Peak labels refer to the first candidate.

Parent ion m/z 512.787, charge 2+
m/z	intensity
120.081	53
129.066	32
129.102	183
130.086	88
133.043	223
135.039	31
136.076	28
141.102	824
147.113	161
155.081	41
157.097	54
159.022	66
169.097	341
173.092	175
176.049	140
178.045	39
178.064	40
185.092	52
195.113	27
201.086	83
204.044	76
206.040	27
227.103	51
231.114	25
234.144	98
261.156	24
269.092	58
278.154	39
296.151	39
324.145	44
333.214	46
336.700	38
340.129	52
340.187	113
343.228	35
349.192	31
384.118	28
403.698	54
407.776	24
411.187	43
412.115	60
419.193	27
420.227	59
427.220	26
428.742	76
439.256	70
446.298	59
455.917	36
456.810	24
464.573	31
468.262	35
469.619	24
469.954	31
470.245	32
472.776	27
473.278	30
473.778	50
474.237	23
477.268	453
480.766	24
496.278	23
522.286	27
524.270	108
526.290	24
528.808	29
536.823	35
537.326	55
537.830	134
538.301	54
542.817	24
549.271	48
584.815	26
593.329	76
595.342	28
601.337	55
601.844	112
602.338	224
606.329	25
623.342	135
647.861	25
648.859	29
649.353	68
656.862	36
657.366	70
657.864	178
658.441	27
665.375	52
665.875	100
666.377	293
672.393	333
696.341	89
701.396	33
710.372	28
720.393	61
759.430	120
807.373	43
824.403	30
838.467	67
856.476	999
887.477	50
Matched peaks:
147.113  y1
234.144  y2
333.214  y3
446.298  y4
672.393  y6
336.700  y6^2
759.430  y7
856.476  y8
428.742  y8^2
477.268  y9^2
169.097  b2
129.102  y1-18
130.086  y1-17
838.467  y8-18
420.227  y8-17^2
468.262  y9-18^2
141.102  a2
157.097  int. PS-28
185.092  int. PS
195.113  int. PP
227.103  int. PE
340.187  int. PEL
411.187  int. PSPE
427.220  int. SPEL
439.256  int. PELV
524.270  int. PSPEL
526.290  int. PELVS
623.342  int. PSPELV
Candidate: APPSPELVSK
Confidence: 99%
Modified residues: none
Formula: C46H77N11O15
Calculated monoisotopic mass: 1023.5601 Da
Share of listed intensity explained: 53%
Cleavages seen: 8 of 9
Measured neutral mass: 1023.559 Da
Order not shown by the fragments: P5-E6

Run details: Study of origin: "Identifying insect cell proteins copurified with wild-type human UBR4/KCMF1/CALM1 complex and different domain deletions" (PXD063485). The sample comes from Trichoplusia ni. Conditions of this sample: strain: High Five cells; material: purified recombinant human UBR4/KCMF1/CALM1 complex with copurified insect proteins; extract: HisTrap affinity and size-exclusion purification. The peptides come from proteins digested with trypsin. Acquisition details: instrument Orbitrap Exploris 480, fragmentation HCD.